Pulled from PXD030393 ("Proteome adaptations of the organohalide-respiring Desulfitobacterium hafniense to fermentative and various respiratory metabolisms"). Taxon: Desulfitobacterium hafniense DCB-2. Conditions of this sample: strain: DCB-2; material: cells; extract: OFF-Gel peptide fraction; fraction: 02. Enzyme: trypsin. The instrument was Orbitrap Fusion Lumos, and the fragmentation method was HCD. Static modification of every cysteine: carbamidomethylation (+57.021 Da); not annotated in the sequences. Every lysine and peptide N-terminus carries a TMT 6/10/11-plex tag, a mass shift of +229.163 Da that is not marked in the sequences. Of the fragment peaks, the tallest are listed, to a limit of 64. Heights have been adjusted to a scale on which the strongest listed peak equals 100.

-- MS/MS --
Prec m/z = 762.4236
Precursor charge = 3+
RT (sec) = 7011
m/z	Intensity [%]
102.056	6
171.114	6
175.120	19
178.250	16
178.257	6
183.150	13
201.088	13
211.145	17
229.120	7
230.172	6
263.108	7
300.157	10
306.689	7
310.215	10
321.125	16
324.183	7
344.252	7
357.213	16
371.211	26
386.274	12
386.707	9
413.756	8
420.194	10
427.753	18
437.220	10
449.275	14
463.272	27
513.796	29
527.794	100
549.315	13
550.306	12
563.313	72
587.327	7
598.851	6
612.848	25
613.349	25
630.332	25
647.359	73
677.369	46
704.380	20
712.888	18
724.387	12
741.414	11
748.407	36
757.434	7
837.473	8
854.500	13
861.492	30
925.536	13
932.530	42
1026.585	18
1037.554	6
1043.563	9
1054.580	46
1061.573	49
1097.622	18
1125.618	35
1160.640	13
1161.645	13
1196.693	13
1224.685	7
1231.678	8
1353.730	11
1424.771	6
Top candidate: RPEELAEAVEALTPLVM[+31.9898]R, 90%
Mods: dioxidation on M17
Bonds covered: 15 of 17
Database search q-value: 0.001
Source protein: Uroporphyrinogen decarboxylase (URO-D) domain-containing protein (Dhaf_0721, B8FVZ9)
Location: 207-224
Taxon: Desulfitobacterium hafniense
Measured neutral mass: 2284.249 Da
Ions assigned: {"y1": 175.120, "y3": 437.220, "y4": 550.306, "y5": 647.359, "y5++": 324.183, "y6": 748.407, "y7": 861.492, "y8": 932.530, "y9": 1061.573, "y10": 1160.640, "y11": 1231.678, "b1": 386.274, "b3++": 306.689, "b4": 741.414, "b4++": 371.211, "b5": 854.500, "b5++": 427.753, "b6": 925.536, "b6++": 463.272, "b7": 1054.580, "b7++": 527.794, "b8": 1125.618, "b8++": 563.313, "b9": 1224.685, "b9++": 612.848, "b10": 1353.730, "b10++": 677.369, "b11": 1424.771, "b11++": 712.888, "y2-NH3": 321.125, "y3-NH3": 420.194, "y5-NH3": 630.332, "y9-H2O": 1043.563, "b4-NH3": 724.387, "b5-NH3": 837.473, "b7-NH3": 1037.554, "b11-NH3++": 704.380, "a7": 1026.585, "a8": 1097.622, "a9": 1196.693, "int. AV": 171.114, "int. PL-CO": 183.150, "int. AE": 201.088, "int. PL": 211.145, "int. VE": 229.120, "int. VM[+31.9898]": 263.108, "int. EAV": 300.157, "int. PLV": 310.215, "Imm-E": 102.056, "whole tag": 230.172, "b9++ M+1": 613.349, "y10 M+1": 1161.645}